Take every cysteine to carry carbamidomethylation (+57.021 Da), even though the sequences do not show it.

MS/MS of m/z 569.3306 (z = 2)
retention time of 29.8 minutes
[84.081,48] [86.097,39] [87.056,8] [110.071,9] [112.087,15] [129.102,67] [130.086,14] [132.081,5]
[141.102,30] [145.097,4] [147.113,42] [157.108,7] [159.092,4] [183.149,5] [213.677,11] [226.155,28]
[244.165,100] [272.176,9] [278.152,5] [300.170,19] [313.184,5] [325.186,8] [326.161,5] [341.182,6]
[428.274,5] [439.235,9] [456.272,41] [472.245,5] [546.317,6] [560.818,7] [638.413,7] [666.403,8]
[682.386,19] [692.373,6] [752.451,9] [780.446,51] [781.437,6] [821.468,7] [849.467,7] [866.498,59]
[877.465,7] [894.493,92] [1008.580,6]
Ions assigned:
84.081,imm(K-NH3)
86.097,imm(L/I)
87.056,imm(N)
112.087,imm(R-NH3)
129.102,y1-H2O
130.086,y1-NH3
147.113,y1
159.092,imm(W)
226.155,y2-H2O
244.165,y2
272.176,a2
300.170,b2
325.186,int(PLN)
341.182,y3-NH3
428.274,a3
439.235,b7-NH3 2+
456.272,b3
472.245,y4
560.818,precursor-NH3 2+
638.413,a5
666.403,b5
682.386,y6
752.451,a6
780.446,b6
821.468,y7-NH3
866.498,a7
877.465,b7-NH3
894.493,b7
Candidate sequences:
1. LWRPLNNPK 0.99
Elemental formula: C53H84N16O12 | Backbone bonds with an ion: 6 of 8 | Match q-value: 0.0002

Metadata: Sample: Hyphomicrobium sp. MC8b. Sample conditions: strain: MC8b; material: cells; medium: mineral minimal medium; time: exponential phase; genome: PRJEB40967. The proteins underwent trypsin digestion. Run on Q Exactive HF.